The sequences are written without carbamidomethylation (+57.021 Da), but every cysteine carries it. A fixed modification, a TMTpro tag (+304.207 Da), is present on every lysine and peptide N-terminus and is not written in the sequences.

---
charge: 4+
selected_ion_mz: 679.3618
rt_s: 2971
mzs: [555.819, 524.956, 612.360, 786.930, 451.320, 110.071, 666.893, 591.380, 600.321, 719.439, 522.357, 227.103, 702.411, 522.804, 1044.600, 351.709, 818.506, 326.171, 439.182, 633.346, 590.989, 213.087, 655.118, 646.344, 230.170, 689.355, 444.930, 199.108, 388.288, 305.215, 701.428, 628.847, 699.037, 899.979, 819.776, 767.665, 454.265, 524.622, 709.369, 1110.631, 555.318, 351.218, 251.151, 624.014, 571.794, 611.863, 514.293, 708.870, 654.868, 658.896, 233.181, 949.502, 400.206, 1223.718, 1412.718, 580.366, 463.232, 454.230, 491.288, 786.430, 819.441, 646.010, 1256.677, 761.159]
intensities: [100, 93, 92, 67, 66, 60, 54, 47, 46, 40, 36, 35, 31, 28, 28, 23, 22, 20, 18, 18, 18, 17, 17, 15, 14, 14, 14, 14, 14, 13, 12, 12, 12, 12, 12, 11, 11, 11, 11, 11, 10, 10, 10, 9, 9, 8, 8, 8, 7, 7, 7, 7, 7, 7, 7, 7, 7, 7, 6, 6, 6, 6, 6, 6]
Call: EKEDLHPDPEVQS(+79.97)AK
Est. probability: 99%
Mods: phosphorylation on S13; Calculated monoisotopic mass: 2713.4146 Da; Backbone bonds with an ion: 9 of 14; Protein's organism: Mus musculus; Measured neutral mass: 2713.418 Da
Interpreted peaks:
  110.07 H immonium
  199.11 internal PE-CO
  213.09 internal PD
  227.10 internal PE
  251.15 internal LH
  305.22 cleaved tag
  326.17 internal PEV
  400.21 y(4)-H2O(2+)
  439.18 internal PDPE
  451.32 y(1)
  454.23 internal PEVQ
  454.27 b(6)(3+)
  463.23 internal DLHP
  522.36 y(2)
  522.80 y(7)-H3PO4(2+)
  524.96 b(8)(3+)
  555.82 b(4)(2+)
  571.79 y(7)(2+)
  591.38 y(3)-H3PO4
  600.32 b(10)(3+)
  612.36 b(5)(2+)
  628.85 y(9)-H3PO4(2+)
  633.35 b(11)(3+)
  654.87 precursor-H3PO4(4+)
  655.12 precursor-H3PO4(4+)+i
  689.36 y(3)
  719.44 y(4)-H3PO4
  786.93 b(8)(2+)
  818.51 y(5)-H3PO4
  899.98 b(10)(2+)
  1044.60 y(7)-H3PO4
  1110.63 b(4)
  1223.72 b(5)
  1256.68 y(9)-H3PO4

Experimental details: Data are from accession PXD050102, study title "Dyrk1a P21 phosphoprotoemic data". Species: Mus musculus. Whole brains snap-frozen, trypsin-digested, fractionated by solid-phase extraction; phosphopeptides enriched by site-specific antibody immunoaffinity (protein A beads); LC-MS/MS on Orbitrap Fusion. Experimental condition: material: whole brain; time: postnatal day 21; extract: phosphopeptide immunoaffinity enrichment. Enzyme used for proteolysis: trypsin. Instrument and fragmentation method: Orbitrap Fusion, HCD.